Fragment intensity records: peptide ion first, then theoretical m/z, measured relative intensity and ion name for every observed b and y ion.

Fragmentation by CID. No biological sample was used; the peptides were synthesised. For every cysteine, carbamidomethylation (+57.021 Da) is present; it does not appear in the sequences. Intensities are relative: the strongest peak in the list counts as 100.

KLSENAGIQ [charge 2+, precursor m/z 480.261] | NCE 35
[147.076,23.0] [y1]
[242.186,3.0] [b2]
[260.160,5.0] [y2]
[317.182,8.0] [y3]
[329.218,3.0] [b3]
[350.685,1.0] [b7²⁺]
[388.219,6.0] [y4]
[407.227,5.0] [b8²⁺]
[458.261,7.0] [b4]
[502.262,4.0] [y5]
[572.304,4.0] [b5]
[631.305,2.0] [y6]
[643.341,14.0] [b6]
[700.362,11.0] [b7]
[718.337,6.0] [y7]
[813.446,100.0] [b8]

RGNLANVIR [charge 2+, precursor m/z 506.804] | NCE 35
[175.119,52.0] [y1]
[214.130,3.0] [b2]
[251.161,2.0] [y4²⁺]
[256.651,6.0] [b5²⁺]
[288.203,8.0] [y2]
[313.672,5.0] [b6²⁺]
[328.173,5.0] [b3]
[343.221,2.0] [y6²⁺]
[363.206,9.0] [b7²⁺]
[387.271,8.0] [y3]
[400.243,1.0] [y7²⁺]
[419.748,5.0] [b8²⁺]
[428.754,2.0] [y8²⁺]
[441.257,20.0] [b4]
[501.314,3.0] [y4]
[512.294,8.0] [b5]
[572.352,16.0] [y5]
[626.337,56.0] [b6]
[685.436,8.0] [y6]
[725.405,80.0] [b7]
[799.478,12.0] [y7]
[838.489,100.0] [b8]
[856.500,44.0] [y8]

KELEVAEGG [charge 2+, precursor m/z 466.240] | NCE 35
[133.061,4.0] [y2]
[258.145,5.0] [b2]
[262.103,16.0] [y3]
[300.174,2.0] [b5²⁺]
[333.140,56.0] [y4]
[335.692,3.0] [b6²⁺]
[371.229,14.0] [b3]
[400.213,19.0] [b7²⁺]
[428.724,49.0] [b8²⁺]
[432.209,30.0] [y5]
[500.271,38.0] [b4]
[561.251,16.0] [y6]
[599.340,100.0] [b5]
[670.377,52.0] [b6]
[674.336,6.0] [y7]
[799.420,94.0] [b7]
[803.378,2.0] [y8]
[856.441,3.0] [b8]

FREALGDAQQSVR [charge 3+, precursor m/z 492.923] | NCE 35
[175.119,17.0] [y1]
[245.143,10.0] [y4²⁺]
[274.187,16.0] [y2]
[304.177,4.0] [b2]
[309.174,29.0] [b5²⁺]
[337.685,4.0] [b6²⁺]
[344.690,27.0] [y6²⁺]
[361.219,78.0] [y3]
[395.198,32.0] [b7²⁺]
[402.204,9.0] [y7²⁺]
[430.717,96.0] [b8²⁺]
[433.219,3.0] [b3]
[487.257,2.0] [y9²⁺]
[489.278,19.0] [y4]
[504.257,10.0] [b4]
[558.775,82.0] [b10²⁺]
[587.297,2.0] [y11²⁺]
[602.291,22.0] [b11²⁺]
[617.337,100.0] [y5]
[651.826,23.0] [b12²⁺]
[674.362,15.0] [b6]
[688.374,13.0] [y6]
[789.389,34.0] [b7]
[803.401,3.0] [y7]
[860.426,25.0] [b8]
[988.485,7.0] [b9]

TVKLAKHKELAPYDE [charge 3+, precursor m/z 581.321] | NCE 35
[201.123,1.7] [b2]
[263.087,19.0] [y2]
[442.302,5.2] [b4]
[453.798,1.7] [b8²⁺]
[513.340,5.2] [b5]
[518.319,1.7] [b9²⁺]
[523.203,34.5] [y4]
[551.264,17.2] [y9²⁺]
[594.241,5.2] [y5]
[610.380,60.4] [b11²⁺]
[641.434,8.6] [b6]
[658.906,12.1] [b12²⁺]
[707.325,12.1] [y6]
[740.438,79.3] [b13²⁺]
[771.420,29.3] [y13²⁺]
[778.493,3.4] [b7]
[797.951,100.0] [b14²⁺]
[964.462,1.7] [y8]

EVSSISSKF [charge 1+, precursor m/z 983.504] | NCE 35
[294.181,9.0] [y2]
[316.150,5.0] [b3]
[381.213,20.0] [y3]
[403.182,5.0] [b4]
[468.245,100.0] [y4]
[516.266,18.0] [b5]
[581.329,13.0] [y5]
[603.298,12.0] [b6]
[668.361,27.0] [y6]
[690.330,11.0] [b7]
[755.393,50.0] [y7]
[818.425,49.0] [b8]
[854.462,18.0] [y8]

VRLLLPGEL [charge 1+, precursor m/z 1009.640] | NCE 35
[369.261,7.0] [b3]
[415.219,39.0] [y4]
[482.345,12.0] [b4]
[528.303,10.0] [y5]
[595.429,47.0] [b5]
[692.482,2.0] [b6]
[749.503,16.0] [b7]
[754.471,1.0] [y7]
[878.546,100.0] [b8]
[910.572,4.0] [y8]

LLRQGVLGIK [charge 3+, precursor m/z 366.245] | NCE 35
[130.602,4.0] [y2²⁺]
[147.113,5.0] [y1]
[192.142,1.0] [b3²⁺]
[215.655,11.0] [y4²⁺]
[227.175,12.0] [b2]
[256.171,4.0] [b4²⁺]
[260.197,3.0] [y2]
[265.189,5.0] [y5²⁺]
[284.682,3.0] [b5²⁺]
[293.700,3.0] [y6²⁺]
[317.218,33.0] [y3]
[334.216,18.0] [b6²⁺]
[357.729,10.0] [y7²⁺]
[383.277,4.0] [b3]
[390.758,8.0] [b7²⁺]
[419.269,1.0] [b8²⁺]
[430.302,65.0] [y4]
[435.780,82.0] [y8²⁺]
[475.811,4.0] [b9²⁺]
[492.322,100.0] [y9²⁺]
[511.335,3.0] [b4]
[529.371,4.0] [y5]
[568.357,4.0] [b5]
[586.392,4.0] [y6]
[667.425,12.0] [b6]
[837.531,1.0] [b8]

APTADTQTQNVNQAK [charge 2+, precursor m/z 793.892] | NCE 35
[270.145,9.6] [b3]
[341.182,9.6] [b4]
[346.208,5.8] [y3]
[456.209,32.7] [b5]
[460.251,65.4] [y4]
[557.257,13.5] [b6]
[559.320,21.2] [y5]
[566.291,3.8] [y10²⁺]
[623.805,1.9] [y11²⁺]
[659.323,1.9] [y12²⁺]
[673.363,63.5] [y6]
[685.315,38.5] [b7]
[709.847,9.6] [y13²⁺]
[758.374,55.8] [y14²⁺]
[786.363,30.8] [b8]
[801.421,13.5] [y7]
[902.469,100.0] [y8]
[914.421,19.2] [b9]
[1028.464,9.6] [b10]
[1030.528,36.5] [y9]
[1127.533,40.4] [b11]
[1131.575,69.2] [y10]
[1241.576,11.5] [b12]
[1246.602,44.2] [y11]
[1317.639,25.0] [y12]
[1369.634,19.2] [b13]
[1418.687,19.2] [y13]
[1440.671,11.5] [b14]